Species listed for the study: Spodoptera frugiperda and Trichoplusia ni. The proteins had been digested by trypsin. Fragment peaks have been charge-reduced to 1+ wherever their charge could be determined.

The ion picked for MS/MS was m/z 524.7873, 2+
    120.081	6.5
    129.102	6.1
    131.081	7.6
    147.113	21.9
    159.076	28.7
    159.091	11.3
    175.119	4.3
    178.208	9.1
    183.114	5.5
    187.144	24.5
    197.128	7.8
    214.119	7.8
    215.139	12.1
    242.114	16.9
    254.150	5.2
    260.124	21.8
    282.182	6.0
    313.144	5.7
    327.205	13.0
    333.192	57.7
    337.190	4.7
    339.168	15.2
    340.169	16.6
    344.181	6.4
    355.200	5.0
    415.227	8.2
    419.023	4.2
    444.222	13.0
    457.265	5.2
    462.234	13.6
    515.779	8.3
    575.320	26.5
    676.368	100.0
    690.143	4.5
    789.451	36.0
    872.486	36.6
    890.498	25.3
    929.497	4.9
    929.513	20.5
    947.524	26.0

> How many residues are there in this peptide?
9 residues long.

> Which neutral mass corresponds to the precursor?
1047.560 Da, obtained as 2 × (m/z − 1.00728).

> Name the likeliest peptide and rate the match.
TGTLTLEWK, 99%

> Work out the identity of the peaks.
m/z 129.10: y1-H2O
m/z 131.08: a2
m/z 147.11: y1
m/z 159.08: b2
m/z 159.09: W immonium
m/z 187.14: int TL-CO
m/z 197.13: int TL-H2O
m/z 215.14: int TL
m/z 242.11: b3-H2O
m/z 260.12: b3
m/z 333.19: y2
m/z 344.18: int TLE
m/z 355.20: b4-H2O
m/z 444.22: y3-H2O
m/z 457.27: int LTLE
m/z 462.23: y3
m/z 515.78: precursor-H2O²⁺
m/z 575.32: y4
m/z 676.37: y5
m/z 789.45: y6
m/z 872.49: y7-H2O
m/z 890.50: y7
m/z 929.51: y8-H2O
m/z 947.52: y8